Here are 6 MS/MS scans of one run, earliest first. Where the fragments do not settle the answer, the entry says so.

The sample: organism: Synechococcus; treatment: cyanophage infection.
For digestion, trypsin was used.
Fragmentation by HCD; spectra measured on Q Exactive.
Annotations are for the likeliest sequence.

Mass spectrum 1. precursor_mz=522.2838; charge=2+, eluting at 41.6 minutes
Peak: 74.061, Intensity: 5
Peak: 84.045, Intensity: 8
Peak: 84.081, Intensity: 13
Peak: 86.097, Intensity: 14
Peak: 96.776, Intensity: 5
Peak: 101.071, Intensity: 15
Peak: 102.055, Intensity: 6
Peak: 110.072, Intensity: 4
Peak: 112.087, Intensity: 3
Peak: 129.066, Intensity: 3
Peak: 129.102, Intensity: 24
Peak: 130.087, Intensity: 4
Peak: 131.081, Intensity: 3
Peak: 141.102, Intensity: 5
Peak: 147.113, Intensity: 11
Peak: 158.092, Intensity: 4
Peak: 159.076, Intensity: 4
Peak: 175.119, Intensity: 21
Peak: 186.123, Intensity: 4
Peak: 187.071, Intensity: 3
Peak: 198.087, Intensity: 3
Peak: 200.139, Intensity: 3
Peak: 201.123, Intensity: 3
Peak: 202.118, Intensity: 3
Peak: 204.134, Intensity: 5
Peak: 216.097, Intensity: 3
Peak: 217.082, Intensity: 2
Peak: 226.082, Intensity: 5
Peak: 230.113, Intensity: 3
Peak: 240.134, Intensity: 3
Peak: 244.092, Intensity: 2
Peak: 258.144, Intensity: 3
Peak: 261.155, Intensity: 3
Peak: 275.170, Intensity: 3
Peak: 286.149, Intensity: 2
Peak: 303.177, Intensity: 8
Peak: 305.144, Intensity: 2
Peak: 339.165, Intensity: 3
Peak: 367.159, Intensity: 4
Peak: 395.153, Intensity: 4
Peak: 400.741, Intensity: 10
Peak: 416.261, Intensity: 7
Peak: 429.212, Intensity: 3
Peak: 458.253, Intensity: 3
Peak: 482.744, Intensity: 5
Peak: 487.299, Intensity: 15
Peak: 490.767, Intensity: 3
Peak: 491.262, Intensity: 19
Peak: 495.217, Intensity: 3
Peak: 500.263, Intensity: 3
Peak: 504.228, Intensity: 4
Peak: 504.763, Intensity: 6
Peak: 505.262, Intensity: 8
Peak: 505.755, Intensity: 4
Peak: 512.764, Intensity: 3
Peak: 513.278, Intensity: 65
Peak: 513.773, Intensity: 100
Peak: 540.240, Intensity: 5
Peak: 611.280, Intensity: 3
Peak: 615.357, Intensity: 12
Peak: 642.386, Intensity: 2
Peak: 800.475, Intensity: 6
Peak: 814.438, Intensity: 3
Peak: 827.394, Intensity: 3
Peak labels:
175.119 y1 +R
303.177 y2 +Q
416.261 y3 +L
487.299 y4 +A
615.357 y5 +Q
800.475 y6 +K(+57.02)
400.741 y6²⁺
458.253 y7²⁺ +D
244.092 b2 +QD
429.212 b3 +K(+57.02)
158.092 y1-NH3
286.149 y2-NH3
226.082 b2-H2O
540.240 b4-NH3
611.280 b5-NH3
101.071 a1
216.097 a2
513.278 precursor-H2O²⁺
513.773 precursor-NH3²⁺
84.045 Q-NH3 immonium
86.097 L/I immonium
112.087 R-NH3 immonium
Proposed peptide: QDK(+57.02)QALQR [90%]

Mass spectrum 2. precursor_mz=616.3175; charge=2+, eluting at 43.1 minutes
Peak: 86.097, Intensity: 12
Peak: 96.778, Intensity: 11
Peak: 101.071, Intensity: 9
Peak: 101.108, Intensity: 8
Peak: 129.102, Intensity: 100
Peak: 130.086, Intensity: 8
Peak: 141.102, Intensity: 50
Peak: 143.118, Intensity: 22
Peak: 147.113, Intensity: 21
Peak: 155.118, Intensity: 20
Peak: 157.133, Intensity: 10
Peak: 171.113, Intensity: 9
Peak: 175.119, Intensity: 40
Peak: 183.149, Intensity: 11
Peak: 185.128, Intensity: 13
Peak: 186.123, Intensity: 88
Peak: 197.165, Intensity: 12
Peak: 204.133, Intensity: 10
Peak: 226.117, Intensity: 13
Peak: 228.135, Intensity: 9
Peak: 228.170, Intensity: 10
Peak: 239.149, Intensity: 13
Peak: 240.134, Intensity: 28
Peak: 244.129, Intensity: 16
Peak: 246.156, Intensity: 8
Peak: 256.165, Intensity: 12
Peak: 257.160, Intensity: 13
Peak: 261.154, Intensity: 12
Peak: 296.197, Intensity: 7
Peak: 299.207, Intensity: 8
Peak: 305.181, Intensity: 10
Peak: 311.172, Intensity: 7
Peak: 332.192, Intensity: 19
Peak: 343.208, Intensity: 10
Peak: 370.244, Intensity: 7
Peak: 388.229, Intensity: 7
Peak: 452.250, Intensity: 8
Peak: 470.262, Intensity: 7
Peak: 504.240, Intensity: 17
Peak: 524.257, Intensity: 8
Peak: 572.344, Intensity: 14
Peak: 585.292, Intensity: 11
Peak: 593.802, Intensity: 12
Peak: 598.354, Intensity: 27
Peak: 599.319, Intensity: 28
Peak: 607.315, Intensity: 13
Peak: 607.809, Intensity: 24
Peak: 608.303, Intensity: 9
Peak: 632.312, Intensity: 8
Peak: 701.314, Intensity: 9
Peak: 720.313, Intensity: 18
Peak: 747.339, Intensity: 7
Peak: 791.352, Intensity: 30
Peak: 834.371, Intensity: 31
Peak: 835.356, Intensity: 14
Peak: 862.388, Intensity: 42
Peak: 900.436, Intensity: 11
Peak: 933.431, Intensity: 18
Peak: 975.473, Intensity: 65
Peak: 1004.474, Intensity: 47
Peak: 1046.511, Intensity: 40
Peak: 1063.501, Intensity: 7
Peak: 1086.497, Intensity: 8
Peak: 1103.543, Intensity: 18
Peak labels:
147.113 y1 +K
261.154 y2 +N
332.192 y3 +A
504.240 y5 +GD
720.313 y7 +TD
791.352 y8 +A
862.388 y9 +A
975.473 y10 +L
1046.511 y11 +A
186.123 b1 +(+57.02)-K
257.160 b2 +A
370.244 b3 +L
900.436 b9
129.102 y1-H2O
130.086 y1-NH3
244.129 y2-NH3
239.149 b2-H2O
240.134 b2-NH3
607.315 precursor-H2O²⁺
607.809 precursor-NH3²⁺
157.133 internal-AL-CO
185.128 internal-AL
256.165 internal-ALA
86.097 L/I immonium
101.108 K immonium
Proposed peptide: (+57.02)-KALAATDGDANK [75%]; or K(+57.02)ALAATDGDANK [15%]
The fragments leave the site open.

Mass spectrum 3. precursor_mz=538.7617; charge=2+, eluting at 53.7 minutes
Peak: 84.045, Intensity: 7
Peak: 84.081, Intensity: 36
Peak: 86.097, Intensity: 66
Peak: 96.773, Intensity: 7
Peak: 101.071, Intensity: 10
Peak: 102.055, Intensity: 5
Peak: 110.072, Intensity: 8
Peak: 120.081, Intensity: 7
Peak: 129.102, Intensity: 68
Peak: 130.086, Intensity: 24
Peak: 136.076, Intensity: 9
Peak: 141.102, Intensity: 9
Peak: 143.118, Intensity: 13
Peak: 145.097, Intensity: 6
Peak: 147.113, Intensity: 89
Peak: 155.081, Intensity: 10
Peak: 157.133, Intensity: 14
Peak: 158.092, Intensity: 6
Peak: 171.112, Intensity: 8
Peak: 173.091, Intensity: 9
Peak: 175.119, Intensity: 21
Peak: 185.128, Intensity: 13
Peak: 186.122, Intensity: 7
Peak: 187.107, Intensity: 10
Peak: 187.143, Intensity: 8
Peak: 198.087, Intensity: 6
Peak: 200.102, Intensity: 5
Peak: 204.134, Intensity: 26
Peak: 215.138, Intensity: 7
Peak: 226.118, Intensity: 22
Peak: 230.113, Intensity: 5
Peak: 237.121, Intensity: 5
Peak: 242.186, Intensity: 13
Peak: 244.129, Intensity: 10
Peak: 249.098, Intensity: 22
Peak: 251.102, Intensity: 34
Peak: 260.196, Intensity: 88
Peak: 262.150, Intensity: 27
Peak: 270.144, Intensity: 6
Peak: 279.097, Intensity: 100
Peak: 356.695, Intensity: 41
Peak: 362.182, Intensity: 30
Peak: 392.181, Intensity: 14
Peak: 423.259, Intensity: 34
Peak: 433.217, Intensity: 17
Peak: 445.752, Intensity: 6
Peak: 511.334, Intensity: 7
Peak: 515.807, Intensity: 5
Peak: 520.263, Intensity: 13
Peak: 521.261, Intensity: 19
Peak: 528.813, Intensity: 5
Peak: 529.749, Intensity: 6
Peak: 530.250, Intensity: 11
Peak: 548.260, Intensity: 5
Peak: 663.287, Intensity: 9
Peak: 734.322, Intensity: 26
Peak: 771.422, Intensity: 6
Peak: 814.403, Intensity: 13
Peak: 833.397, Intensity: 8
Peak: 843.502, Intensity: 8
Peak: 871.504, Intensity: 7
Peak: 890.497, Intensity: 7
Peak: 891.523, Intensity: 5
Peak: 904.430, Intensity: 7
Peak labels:
175.119 y1 +R
548.260 y5
663.287 y6 +D
734.322 y7 +A
833.397 y8 +V
904.430 y9 +A
173.091 b2 +AT
244.129 b3 +A
158.092 y1-NH3
155.081 b2-H2O
226.118 b3-H2O
145.097 a2
530.250 precursor-NH3²⁺
Proposed peptide: ATAVADC(+57.02)AAAR [90%]

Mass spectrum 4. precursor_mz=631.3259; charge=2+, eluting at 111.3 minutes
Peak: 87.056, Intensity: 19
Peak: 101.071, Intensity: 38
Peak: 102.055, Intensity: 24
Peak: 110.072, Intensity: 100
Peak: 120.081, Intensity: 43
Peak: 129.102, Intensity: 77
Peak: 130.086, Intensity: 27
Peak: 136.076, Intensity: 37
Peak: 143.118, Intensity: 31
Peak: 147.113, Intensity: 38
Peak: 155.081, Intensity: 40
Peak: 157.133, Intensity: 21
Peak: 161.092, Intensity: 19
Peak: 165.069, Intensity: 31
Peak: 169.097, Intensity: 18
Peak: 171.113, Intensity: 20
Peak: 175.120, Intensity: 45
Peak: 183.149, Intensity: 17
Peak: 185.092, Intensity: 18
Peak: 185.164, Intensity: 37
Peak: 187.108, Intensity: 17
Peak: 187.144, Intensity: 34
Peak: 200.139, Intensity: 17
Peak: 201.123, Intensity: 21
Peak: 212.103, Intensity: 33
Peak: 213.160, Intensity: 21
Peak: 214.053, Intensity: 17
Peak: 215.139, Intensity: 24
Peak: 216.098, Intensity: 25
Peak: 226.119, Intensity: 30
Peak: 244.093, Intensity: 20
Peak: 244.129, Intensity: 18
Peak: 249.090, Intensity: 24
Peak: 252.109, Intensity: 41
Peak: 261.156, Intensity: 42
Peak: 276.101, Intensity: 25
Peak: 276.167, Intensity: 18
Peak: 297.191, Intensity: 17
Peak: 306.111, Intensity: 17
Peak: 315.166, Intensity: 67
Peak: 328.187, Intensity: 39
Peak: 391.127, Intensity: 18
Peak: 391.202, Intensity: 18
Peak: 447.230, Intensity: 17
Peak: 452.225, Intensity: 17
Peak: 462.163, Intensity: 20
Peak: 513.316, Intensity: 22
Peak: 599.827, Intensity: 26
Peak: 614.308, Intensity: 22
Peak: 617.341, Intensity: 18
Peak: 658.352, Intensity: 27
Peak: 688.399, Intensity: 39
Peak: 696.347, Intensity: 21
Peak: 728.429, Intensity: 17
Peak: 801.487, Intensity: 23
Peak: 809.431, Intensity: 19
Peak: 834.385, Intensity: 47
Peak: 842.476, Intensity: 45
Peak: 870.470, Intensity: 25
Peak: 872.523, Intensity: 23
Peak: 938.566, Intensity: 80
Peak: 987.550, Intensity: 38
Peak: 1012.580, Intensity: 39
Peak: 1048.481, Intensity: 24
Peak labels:
175.120 y1 +R
447.230 y5
617.341 y7 +GI
834.385 y9 +GC(+57.02)
1048.481 y11 +DV
213.160 b2 +VL
328.187 b3 +D
185.164 a2
Proposed peptide: VLDVGC(+57.02)GIGGSAR via the M+1 peak [80%]; or other [20%]

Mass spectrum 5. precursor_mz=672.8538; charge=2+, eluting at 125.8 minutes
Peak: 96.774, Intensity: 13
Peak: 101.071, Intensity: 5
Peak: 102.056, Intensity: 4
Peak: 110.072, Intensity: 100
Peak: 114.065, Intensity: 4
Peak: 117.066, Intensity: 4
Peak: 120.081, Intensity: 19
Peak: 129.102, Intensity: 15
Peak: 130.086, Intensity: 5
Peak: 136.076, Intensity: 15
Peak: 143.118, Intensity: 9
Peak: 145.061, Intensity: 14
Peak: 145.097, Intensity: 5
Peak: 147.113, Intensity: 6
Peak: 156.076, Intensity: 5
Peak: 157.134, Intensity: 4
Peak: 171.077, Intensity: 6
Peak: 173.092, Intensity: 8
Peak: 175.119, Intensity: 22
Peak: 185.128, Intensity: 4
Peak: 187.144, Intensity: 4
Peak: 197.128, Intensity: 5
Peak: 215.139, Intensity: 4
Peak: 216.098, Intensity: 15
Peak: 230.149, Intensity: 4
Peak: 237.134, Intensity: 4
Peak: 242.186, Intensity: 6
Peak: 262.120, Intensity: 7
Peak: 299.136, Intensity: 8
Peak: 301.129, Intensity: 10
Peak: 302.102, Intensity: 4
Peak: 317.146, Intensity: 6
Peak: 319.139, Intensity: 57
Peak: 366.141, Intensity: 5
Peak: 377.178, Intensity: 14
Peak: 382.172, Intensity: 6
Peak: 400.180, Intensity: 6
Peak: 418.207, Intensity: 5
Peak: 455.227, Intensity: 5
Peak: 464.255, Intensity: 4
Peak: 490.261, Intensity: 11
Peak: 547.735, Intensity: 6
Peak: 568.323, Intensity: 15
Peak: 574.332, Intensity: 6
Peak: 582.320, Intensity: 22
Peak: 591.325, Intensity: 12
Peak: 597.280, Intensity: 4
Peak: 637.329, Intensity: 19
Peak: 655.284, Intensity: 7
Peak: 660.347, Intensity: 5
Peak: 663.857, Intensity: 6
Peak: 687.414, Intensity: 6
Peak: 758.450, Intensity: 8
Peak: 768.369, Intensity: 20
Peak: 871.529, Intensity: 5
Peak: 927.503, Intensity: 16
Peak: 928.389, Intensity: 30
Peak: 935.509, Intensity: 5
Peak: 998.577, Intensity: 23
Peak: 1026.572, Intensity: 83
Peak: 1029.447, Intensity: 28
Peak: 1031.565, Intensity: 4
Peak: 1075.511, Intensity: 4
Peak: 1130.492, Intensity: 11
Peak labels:
319.139 y2 +HY
418.207 y3 +V
262.120 b3 +GGF
660.347 b6 +IER
927.503 b9 +PVA
464.255 b9²⁺
1026.572 b10 +V
582.320 b11²⁺ +H
301.129 y2-H2O
998.577 a10
663.857 precursor-H2O²⁺
197.128 internal-PV
237.134 internal-VH
102.056 E immonium
110.072 H immonium
120.081 F immonium
136.076 Y immonium
Proposed peptide: GGFIERPVAVHY [50%]; or other [50%]

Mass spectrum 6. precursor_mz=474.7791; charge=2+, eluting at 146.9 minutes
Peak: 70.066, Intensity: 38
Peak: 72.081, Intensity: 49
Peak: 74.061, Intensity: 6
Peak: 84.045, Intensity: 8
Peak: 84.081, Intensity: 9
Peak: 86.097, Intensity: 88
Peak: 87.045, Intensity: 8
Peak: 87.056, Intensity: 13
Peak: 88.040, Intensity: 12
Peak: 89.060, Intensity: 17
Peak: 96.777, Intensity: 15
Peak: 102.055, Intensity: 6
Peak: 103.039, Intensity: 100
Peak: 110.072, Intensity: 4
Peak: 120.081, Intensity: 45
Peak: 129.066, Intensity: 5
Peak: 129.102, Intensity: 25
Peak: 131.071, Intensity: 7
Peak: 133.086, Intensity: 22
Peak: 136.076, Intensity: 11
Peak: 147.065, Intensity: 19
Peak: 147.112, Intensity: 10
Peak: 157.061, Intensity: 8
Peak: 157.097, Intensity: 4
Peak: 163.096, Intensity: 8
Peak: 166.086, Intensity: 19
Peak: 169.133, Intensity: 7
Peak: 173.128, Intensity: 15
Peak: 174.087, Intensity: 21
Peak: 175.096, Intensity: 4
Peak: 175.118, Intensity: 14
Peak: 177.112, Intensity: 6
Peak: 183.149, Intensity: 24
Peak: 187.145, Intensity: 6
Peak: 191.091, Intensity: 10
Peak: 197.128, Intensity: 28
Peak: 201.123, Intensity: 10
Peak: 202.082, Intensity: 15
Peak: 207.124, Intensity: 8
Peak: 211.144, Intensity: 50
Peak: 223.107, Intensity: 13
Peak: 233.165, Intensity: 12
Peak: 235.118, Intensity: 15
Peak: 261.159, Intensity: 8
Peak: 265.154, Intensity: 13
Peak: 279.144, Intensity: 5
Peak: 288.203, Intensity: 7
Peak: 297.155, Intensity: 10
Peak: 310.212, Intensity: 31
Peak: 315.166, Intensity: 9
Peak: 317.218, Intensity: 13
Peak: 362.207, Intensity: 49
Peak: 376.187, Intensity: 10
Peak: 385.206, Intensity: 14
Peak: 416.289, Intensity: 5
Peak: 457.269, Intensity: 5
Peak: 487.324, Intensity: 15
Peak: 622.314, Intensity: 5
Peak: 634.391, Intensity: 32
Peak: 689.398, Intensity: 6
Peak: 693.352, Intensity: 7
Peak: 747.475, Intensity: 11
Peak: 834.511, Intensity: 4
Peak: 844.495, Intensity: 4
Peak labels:
147.112 y1 +K
317.218 y3 +GL
416.289 y4 +V
487.324 y5 +A
634.391 y6 +F
747.475 y7 +L
834.511 y8 +S
202.082 b2 +NS
315.166 b3 +L
129.102 y1-H2O
297.155 b3-H2O
87.056 a1
174.087 a2
72.081 V immonium
84.081 K-NH3 immonium
86.097 L/I immonium
120.081 F immonium
Proposed peptide: NSLFAVGLK [95%]